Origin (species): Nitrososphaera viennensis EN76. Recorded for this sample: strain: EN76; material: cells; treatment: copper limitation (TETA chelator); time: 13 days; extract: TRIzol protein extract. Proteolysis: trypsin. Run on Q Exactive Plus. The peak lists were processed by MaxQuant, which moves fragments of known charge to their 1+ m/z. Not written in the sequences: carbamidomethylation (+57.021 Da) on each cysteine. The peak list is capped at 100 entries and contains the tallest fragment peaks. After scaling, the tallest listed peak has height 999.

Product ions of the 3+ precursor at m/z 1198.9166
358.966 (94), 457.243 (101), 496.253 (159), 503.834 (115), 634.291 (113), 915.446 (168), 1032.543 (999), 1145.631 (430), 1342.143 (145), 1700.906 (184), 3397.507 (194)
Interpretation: EVTGHGAYVTLDEYNNMTGFLHISEIATGWIR, toss-up, 60%; alternatively anything else, toss-up, 40%
Neutral mass: 3593.728 Da
Peaks accounted for:
  1032.543 y9
  1145.631 y10
  1700.906 y15
  634.291 b7-H2O